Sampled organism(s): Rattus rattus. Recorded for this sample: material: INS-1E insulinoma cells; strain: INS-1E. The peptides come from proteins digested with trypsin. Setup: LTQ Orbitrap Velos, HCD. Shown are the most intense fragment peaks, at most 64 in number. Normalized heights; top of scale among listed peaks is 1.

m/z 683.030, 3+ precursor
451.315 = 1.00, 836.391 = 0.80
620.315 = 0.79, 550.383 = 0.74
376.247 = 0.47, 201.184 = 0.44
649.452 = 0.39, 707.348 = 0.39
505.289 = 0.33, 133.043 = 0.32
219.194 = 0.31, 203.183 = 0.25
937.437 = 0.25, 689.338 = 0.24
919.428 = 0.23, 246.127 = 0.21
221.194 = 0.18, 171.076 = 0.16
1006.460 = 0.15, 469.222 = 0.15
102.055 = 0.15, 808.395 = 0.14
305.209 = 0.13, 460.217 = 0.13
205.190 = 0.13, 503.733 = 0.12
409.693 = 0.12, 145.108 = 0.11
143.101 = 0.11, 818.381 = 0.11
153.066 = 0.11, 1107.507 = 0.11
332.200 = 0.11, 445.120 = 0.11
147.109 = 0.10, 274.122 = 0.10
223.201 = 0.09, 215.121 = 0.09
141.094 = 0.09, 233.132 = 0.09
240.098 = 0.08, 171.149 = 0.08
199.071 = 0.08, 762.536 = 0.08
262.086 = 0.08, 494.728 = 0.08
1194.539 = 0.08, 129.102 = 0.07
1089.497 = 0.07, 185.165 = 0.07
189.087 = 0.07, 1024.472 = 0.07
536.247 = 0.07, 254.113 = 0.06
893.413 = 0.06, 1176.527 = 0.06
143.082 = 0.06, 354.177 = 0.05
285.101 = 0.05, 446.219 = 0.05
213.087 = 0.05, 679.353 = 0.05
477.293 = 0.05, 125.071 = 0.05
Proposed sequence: (itraq8)-AEDSETSTC(cam)IVVK(itraq8)
Assignment confidence: high
Modified residues: an iTRAQ 8-plex tag on the N-terminus, carbamidomethylation on C9 and an iTRAQ 8-plex tag on K13
Formula: C72[13C]14H147N21[15N]2O31S
Share of listed intensity explained: 65%
Bond coverage: 11 of 12
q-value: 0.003
Order not shown by the fragments: T8-C9
Fragment assignments:
immonium E	102.055
immonium C(cam)	133.043
internal TS-H2O	171.076
internal TS	189.087
internal C(cam)I-CO	246.127
internal TC(cam)	262.086
internal C(cam)I	274.122
cleaved tag	305.209
b1	376.247
y1	451.315
a2	477.293
b2	505.289
y2	550.383
b3	620.315
y3	649.452
a4	679.353
b4-H2O	689.338
b4	707.348
y4	762.536
a5	808.395
b5-H2O	818.381
b5	836.391
b6-H2O	919.428
b6	937.437
b7-H2O	1006.460
b7	1024.472
b8-H2O	1107.507